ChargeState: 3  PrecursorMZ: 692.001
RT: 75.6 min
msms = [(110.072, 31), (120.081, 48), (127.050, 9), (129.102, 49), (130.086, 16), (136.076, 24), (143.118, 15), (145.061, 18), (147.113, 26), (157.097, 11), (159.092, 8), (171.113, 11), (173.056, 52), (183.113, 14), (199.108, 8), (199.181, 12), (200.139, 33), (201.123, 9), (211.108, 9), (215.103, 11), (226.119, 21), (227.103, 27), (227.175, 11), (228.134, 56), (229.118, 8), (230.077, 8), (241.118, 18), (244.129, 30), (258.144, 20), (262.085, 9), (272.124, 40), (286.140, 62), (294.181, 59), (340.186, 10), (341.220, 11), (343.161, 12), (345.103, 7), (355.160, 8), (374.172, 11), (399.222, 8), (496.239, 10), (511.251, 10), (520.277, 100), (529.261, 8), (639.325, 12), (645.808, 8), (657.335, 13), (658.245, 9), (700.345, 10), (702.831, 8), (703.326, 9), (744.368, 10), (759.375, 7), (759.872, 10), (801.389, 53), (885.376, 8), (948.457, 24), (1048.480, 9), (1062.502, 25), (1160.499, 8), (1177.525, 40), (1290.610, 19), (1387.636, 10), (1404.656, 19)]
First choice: DGVDGLLNLDNFGSHPEFK - 99%
Mods: none | Chemical formula: C92H136N24O31 | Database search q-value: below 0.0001 | From protein: Nuclear RNA export factor 2 (nxf2, Q9VV73) | Residues: 154-172 | Species: Drosophila melanogaster | Order taken from the database: D1-G2, D4-L6, P16-E17
Peak annotations: immonium H at 110.072; immonium F at 120.081; y1-H2O at 129.102; y1-NH3 at 130.086; GL-CO internal at 143.118; a2 at 145.061; y1 at 147.113; GV internal at 157.097; GL internal at 171.113; b2 at 173.056; PE-CO internal at 199.108; LL-CO internal at 199.181; LN-CO internal at 200.139; LD-CO internal at 201.123; VD internal at 215.103; PE internal at 227.103; LL internal at 227.175; LN internal at 228.134; LD internal at 229.118; DN internal at 230.077; a3 at 244.129; b3 at 272.124; DGL internal at 286.140; y2 at 294.181; LLN internal at 341.220; NLD internal at 343.161; PEF internal at 374.172; DGLL internal at 399.222; y4 at 520.277; y5-H2O at 639.325; y11^2+ at 645.808; y5 at 657.335; y12^2+ at 702.831; y6 at 744.368; y13^2+ at 759.375; y13^2+ isotope at 759.872; y7 at 801.389; y8 at 948.457; y9 at 1062.502; y10-NH3 at 1160.499; y10 at 1177.525; y11 at 1290.610; y12-NH3 at 1387.636; y12 at 1404.656

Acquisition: The biological material was derived from Drosophila melanogaster. The sample was digested using trypsin. For these measurements the instrument was Q Exactive and fragmentation was done by HCD.